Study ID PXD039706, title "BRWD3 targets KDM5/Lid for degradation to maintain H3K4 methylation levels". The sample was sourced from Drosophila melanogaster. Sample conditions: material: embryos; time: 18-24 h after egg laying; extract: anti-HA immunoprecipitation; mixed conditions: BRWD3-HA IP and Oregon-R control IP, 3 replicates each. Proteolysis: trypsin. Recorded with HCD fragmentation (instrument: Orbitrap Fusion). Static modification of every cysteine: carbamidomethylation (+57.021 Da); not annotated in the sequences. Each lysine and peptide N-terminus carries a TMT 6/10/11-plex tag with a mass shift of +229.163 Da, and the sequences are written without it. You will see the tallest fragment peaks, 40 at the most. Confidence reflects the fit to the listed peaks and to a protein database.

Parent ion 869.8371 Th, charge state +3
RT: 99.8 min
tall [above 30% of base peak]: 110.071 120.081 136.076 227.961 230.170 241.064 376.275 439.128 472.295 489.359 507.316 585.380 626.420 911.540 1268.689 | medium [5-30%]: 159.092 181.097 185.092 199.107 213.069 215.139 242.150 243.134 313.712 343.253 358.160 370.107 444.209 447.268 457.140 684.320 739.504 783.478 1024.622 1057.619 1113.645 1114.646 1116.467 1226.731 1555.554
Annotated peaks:
585.380 b3
230.170 cleaved tag
376.275 y1
489.359 y2
110.071 immonium H
626.420 y3
472.295 b2
1268.689 b9
911.540 b6
1114.646 y8 13C
783.478 b5
1113.645 y8
684.320 PTQLED internal
343.253 b1
1226.731 y9
199.107 PT internal
181.097 PT-H2O internal
358.160 LED internal
739.504 y4
242.150 QL internal
215.139 EI-CO internal
243.134 EI internal
1024.622 b7
313.712 y3++
Potential peptides:
1. IEIPTQLEDILGSTELHLK, very strong
Chemical formula: C112[13C]8H201N25[15N]2O36; Calculated mass: 2606.4937 Da; Precursor error: -1.6 ppm; Share of listed intensity explained: 63%; Cleavages seen: 13 of 18; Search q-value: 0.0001; Taxon: Drosophila melanogaster; Stretches of unproven order: P4-T5, E8-D9, G12-E15